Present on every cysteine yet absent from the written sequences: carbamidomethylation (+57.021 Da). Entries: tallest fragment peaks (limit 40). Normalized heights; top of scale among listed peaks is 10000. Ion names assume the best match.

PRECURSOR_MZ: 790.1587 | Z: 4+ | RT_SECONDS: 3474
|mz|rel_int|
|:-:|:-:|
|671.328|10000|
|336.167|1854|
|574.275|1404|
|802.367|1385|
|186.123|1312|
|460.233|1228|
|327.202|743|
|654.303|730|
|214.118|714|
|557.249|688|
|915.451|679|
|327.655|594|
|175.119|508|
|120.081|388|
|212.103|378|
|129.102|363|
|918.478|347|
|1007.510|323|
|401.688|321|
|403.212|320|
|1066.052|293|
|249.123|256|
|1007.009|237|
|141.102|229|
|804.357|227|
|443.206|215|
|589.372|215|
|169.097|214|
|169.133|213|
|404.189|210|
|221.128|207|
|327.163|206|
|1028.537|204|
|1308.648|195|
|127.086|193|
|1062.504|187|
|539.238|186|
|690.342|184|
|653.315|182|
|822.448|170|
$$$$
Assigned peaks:
y1 +R: 175.12
y3 +PM: 403.21
y4 +G: 460.23
y5 +N: 574.28
y6 +P: 671.33
y6^2: 336.17
y7 +M: 802.37
y7^2: 401.69
y8 +L: 915.45
y9 +L: 1028.54
b2 +NV: 214.12
b3 +L: 327.20
b9: 1062.50
b11 +FV: 1308.65
b12^2 +A: 690.34
y4-NH3: 443.21
y5-NH3: 557.25
y6-NH3: 654.30
y6-NH3^2: 327.66
b17-H2O^2: 1007.01
a2: 186.12
internal PN: 212.10
internal FT-CO: 221.13
internal FT: 249.12
imm(F): 120.08
b17-H2O^2 iso1: 1007.51
Matches:
1. NVLYEKEGEFVAQFKFTVLLMPNGPMR, almost certain
Mods: none | Molecular formula: C146H225N35O39S2 | Monoisotopic mass: 3156.6140 Da | Observed mass: 3156.606 Da | Residues whose order the peaks leave open: N1-V2, Y4-E9, F10-V11, Q13-V18, P25-M26

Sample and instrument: This one is from Homo sapiens. The method of fragmentation was HCD.